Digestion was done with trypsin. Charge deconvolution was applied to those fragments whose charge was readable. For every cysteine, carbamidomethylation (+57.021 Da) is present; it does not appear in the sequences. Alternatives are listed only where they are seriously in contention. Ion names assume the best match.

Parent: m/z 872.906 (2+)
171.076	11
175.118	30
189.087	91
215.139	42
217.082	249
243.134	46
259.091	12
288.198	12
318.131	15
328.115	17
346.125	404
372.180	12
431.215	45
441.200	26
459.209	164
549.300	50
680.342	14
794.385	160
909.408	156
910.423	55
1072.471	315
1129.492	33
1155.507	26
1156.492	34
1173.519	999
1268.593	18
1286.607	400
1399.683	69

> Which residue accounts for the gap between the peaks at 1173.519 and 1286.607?
The step is 113.088; leucine or isoleucine (L/I) has residue mass 113.084 and matches it.

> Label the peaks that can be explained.
175.118  y1 +R
288.198  y2 +L
549.300  y5 +SSS
680.342  y6 +M
794.385  y7 +N
909.408  y8 +D
1072.471  y9 +Y
1173.519  y10 +T
1286.607  y11 +I
1399.683  y12 +L
217.082  b2 +SE
346.125  b3 +E
459.209  b4 +L
1155.507  y10-H2O
1156.492  y10-NH3
1268.593  y11-H2O
328.115  b3-H2O
441.200  b4-H2O
189.087  a2
318.131  a3
431.215  a4
215.139  IT internal
243.134  EL internal
259.091  EE internal
372.180  EEL internal

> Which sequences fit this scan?
SEELITYDNMSSSLR
ID confidence: almost certain
Could also be: none